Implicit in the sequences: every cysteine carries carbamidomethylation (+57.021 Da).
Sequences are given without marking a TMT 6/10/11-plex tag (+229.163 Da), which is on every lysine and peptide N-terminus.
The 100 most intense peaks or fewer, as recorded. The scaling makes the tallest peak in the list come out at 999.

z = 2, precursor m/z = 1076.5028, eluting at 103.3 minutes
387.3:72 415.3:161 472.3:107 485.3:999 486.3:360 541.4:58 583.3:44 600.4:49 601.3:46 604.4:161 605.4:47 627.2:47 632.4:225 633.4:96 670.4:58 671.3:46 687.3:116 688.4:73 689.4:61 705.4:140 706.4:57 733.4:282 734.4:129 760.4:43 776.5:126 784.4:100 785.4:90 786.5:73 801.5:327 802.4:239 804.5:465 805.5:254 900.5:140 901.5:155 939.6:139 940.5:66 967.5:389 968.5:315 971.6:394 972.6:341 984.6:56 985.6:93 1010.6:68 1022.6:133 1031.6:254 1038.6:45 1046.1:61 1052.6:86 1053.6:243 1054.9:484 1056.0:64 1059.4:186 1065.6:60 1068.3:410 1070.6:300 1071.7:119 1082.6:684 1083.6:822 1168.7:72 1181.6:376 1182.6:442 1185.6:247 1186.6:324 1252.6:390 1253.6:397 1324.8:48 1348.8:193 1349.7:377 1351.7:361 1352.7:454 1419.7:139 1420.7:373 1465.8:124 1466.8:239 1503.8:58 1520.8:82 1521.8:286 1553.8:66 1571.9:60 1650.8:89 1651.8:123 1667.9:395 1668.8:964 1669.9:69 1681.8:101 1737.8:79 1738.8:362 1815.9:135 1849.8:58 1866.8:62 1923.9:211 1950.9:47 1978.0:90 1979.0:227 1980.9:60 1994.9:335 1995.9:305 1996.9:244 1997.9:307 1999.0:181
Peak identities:
- 485.3: y3 +FYR
- 600.4: y4 +D
- 687.3: y5 +S
- 801.5: y6 +N
- 900.5: y7 +V
- 971.6: y8 +A
- 1070.6: y9 +V
- 1185.6: y10 +D
- 1348.8: y11 +Y
- 1419.7: y12 +A
- 1520.8: y13 +T
- 1737.8: y15 +GC
- 415.3: b2 +GQ
- 472.3: b3 +G
- 632.4: b4 +C
- 733.4: b5 +T
- 804.5: b6 +A
- 967.5: b7 +Y
- 1082.6: b8 +D
- 1181.6: b9 +V
- 1252.6: b10 +A
- 1351.7: b11 +V
- 1465.8: b12 +N
- 1667.9: b14 +SD
- 1978.0: b16 +FY
- 583.3: y4-NH3
- 670.4: y5-NH3
- 784.4: y6-NH3
- 1052.6: y9-H2O
- 1053.6: y9-NH3
- 1168.7: y10-NH3
- 1503.8: y13-NH3
- 1065.6: b8-NH3
- 1650.8: b14-NH3
- 387.3: a2
- 604.4: a4
- 705.4: a5
- 776.5: a6
- 939.6: a7
- 486.3: y3 13C
- 633.4: b4 13C
- 734.4: b5 13C
- 805.5: b6 13C
- 1071.7: y9 13C
Match: GQGCTAYDVAVNSDFYR (confidence 0.99)
Mods: only the fixed ones
Elemental formula: C90[13C]4H139N24[15N]O31S
Error: +0.8 ppm
Explained intensity: 46%
Cleavages seen: 14 of 16
Source protein: PIH1 domain-containing protein 1 (PIH1D1, Q9NWS0)
Residues: 114-130
Organism: Homo sapiens
Neutral mass: 2150.991 Da

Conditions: The biological material was derived from Homo sapiens. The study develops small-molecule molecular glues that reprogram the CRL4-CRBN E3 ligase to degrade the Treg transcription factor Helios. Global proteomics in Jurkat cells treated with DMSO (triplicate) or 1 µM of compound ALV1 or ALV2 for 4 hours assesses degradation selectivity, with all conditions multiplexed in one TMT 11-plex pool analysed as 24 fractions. Conditions of this sample: run type: fraction series; strain: Jurkat; material: cells; health: T-cell acute lymphoblastic leukemia cell line; time: 4 hours; tmt channels: vehicle (DMSO) x3, ALV1 1 µM, ALV2 1 µM; fraction: 21. Proteolysis: trypsin. Instrument: Orbitrap Fusion Lumos, CID. Fragments were measured at unit resolution, so match them within 0.5 m/z.